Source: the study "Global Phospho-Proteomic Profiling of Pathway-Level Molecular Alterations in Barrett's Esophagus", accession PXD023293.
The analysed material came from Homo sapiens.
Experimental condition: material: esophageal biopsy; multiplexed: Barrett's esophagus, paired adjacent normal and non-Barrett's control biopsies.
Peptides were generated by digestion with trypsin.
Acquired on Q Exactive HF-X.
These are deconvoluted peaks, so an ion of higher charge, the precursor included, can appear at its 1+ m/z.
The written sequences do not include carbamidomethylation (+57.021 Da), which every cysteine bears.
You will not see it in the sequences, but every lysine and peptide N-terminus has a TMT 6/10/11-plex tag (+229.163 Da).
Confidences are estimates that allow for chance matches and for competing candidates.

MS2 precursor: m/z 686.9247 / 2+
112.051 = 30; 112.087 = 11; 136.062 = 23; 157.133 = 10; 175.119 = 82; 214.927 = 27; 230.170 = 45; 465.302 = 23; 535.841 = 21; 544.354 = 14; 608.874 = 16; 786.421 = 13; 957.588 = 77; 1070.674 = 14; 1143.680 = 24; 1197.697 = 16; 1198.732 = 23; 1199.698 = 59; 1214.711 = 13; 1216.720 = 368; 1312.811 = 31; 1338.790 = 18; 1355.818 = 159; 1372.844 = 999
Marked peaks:
175.119,y1 +R
786.421,y6
957.588,b4
1070.674,b5 +L
535.841,b5^2
1198.732,b6 +Q
1372.844,parent
112.087,Imm-R-NH3
230.170,cleaved tag
Proposed peptide: KNQQLQR
Estimated probability: 90%
Runners-up: none close
Modifications: only the fixed ones
Calculated mass: 1371.8352 Da
Mass error: -0.3 ppm
Explained intensity: 61%
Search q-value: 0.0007
Taxon: Homo sapiens
Observed mass: 1371.835 Da